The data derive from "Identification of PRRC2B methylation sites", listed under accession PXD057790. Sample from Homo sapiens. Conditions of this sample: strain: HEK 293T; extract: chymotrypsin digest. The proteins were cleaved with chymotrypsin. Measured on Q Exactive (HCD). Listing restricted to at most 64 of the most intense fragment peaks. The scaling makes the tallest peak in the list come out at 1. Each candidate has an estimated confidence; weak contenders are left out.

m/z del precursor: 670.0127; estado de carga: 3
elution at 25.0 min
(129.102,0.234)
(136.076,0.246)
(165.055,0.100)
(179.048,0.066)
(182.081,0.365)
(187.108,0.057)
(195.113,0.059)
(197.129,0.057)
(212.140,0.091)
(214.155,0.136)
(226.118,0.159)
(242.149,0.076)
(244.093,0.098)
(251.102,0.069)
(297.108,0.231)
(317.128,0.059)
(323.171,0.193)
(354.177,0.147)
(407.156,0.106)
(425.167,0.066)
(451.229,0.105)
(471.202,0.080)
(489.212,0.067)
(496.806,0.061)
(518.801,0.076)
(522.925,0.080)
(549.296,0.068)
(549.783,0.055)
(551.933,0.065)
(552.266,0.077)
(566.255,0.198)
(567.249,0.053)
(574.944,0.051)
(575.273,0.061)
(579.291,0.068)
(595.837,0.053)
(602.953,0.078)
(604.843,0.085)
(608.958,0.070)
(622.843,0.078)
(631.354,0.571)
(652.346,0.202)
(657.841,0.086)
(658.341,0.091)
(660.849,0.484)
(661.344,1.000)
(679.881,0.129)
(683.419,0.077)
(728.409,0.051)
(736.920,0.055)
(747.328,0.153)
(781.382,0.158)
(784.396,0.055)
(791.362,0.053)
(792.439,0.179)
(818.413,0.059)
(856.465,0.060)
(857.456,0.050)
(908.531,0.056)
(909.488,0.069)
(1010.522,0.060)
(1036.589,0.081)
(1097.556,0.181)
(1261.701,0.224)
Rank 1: KKIGQQPQQPGAPPQQDY - 99%
Mods: none | Bonds covered: 12 of 17 | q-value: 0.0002 | Order taken from the database: I3-G4, P7-Q8, P10-G11
Interpreted peaks: [(182.081, "y(1)"), (297.108, "y(2)"), (425.167, "y(3)"), (747.328, "y(6)"), (129.102, "b(2)++"), (214.155, "b(4)++"), (683.419, "b(6)"), (908.531, "b(8)"), (1036.589, "b(9)"), (518.801, "b(9)++"), (595.837, "b(11)++"), (1261.701, "b(12)"), (631.354, "b(12)++"), (679.881, "b(13)++"), (728.409, "b(14)++"), (792.439, "b(15)++"), (856.465, "b(16)++"), (407.156, "y(3)-H2O"), (622.843, "b(12)-NH3++"), (226.118, "int. PGA"), (323.171, "int. PPQ"), (354.177, "int. QQP"), (451.229, "int. PQQP"), (566.255, "int. PPQQD"), (579.291, "int. PQQPGA"), (136.076, "Y immonium")]